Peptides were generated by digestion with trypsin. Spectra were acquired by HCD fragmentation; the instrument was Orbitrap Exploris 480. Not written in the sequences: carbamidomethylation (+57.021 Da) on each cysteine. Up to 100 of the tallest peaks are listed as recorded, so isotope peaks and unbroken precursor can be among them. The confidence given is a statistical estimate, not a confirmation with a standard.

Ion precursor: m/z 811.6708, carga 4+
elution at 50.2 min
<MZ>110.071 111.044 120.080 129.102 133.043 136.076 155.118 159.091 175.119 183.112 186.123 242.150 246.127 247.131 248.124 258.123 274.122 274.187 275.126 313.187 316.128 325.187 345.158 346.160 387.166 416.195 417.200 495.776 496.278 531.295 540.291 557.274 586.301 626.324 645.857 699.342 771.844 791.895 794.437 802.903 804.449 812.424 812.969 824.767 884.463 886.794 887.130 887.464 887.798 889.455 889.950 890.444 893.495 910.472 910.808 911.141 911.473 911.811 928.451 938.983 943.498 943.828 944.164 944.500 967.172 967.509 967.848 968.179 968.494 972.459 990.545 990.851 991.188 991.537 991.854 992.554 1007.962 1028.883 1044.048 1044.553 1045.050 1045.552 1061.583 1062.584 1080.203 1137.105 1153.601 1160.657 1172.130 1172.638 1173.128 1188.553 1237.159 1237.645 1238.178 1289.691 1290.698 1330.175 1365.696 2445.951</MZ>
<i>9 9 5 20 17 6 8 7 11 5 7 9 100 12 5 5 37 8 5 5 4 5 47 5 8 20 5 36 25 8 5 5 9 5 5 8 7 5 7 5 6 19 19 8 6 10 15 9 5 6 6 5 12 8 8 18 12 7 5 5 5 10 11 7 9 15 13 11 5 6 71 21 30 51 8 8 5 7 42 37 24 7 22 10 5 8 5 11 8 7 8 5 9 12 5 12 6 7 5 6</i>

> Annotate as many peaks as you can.
- 246.127: a2
- 990.545: y8
- 345.158: b3
- 1044.048: y18^2
- 274.122: b2
- 1044.553: y18^2 13C
- 495.776: y8^2
- 496.278: y8^2 13C
- 1045.050: y18^2 13C2
- 1061.583: y9
- 416.195: b4
- 911.141: y24^3 13C2
- 133.043: a1
- 967.509: y26^3 13C
- 887.130: y23^3 13C
- 967.848: y26^3 13C2
- 1289.691: y11
- 893.495: y7
- 247.131: a2 13C
- 911.473: y24^3 13C3
- 944.164: y25^3 13C2
- 1160.657: y10
- 175.119: y1
- 968.179: y26^3 13C3
- 1062.584: y9 13C
- 943.828: y25^3 13C
- 886.794: y23^3
- 110.071: Imm-H
- 242.150: internal-AAV
- 887.464: y23^3 13C2
- 967.172: y26^3
- 586.301: b6
- 531.295: y9^2
- 824.767: y22^3
- 699.342: internal-PLVMEE
- 910.808: y24^3 13C
- 387.166: internal-AWE
- 274.187: y2
- 910.472: y24^3
- 1172.130: y21^2
- 944.500: y25^3 13C3
- 159.091: Imm-W
- 186.123: internal-GK
- 1172.638: y21^2 13C
- 1045.552: y18^2 13C3
- 889.950: y15^2 13C
- 889.455: y15^2
- 1290.698: y11 13C
- 972.459: b9
- 313.187: internal-AAVA
- 943.498: y25^3
- 346.160: b3 13C
- 540.291: y4
- 938.983: y16^2
- 626.324: y16^3
- 417.200: b4 13C
- 258.123: internal-AW
- 275.126: b2 13C
- 928.451: b17^2
- 887.798: y23^3 13C3
- 316.128: internal-WE

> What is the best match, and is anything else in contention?
CLAAVAWEAGKPLVMEEVEVAPPQKHEVR
Estimated confidence: 0.99
Lower-ranked matches: none close

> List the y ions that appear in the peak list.
y1, y2, y4, y7, y8, y9, y10, y11, y15, y16, y18, y21, y22, y23, y24, y25 and y26.

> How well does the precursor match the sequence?
m/z (calc) = 811.6718; error = -1.2 ppm.